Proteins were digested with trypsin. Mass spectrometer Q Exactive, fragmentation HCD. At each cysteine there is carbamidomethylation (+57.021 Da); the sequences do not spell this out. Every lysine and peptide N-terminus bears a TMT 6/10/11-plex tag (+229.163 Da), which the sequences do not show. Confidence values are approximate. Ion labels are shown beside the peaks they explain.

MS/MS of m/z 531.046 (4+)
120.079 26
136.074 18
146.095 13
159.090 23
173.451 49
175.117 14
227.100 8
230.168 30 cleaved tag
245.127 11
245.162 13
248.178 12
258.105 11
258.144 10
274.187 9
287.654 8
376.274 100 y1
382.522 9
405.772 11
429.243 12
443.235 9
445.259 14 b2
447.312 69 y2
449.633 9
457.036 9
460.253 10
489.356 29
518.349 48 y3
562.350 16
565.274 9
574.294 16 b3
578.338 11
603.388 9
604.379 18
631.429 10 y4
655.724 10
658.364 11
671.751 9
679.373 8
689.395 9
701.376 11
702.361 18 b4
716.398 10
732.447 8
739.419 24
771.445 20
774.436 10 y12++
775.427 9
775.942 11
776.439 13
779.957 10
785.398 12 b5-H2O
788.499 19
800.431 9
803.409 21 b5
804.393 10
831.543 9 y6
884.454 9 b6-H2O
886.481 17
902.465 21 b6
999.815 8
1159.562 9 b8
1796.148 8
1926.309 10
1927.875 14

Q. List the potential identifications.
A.
  TNEQTVQEMLSLAAK	near certain, 99%

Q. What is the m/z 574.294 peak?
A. Assignment for m/z 574.294: b3, i.e. the first 3 residues (TNE), charge 1+.

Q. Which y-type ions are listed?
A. y1, y2, y3, y4, y6 and y12.

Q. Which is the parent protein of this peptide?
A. 26S proteasome non-ATPase regulatory subunit 14 homolog (RPN11, Q9LT08), residues 239 to 253; number of other genes with the same peptide: 1.

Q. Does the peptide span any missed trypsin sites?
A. No site was missed.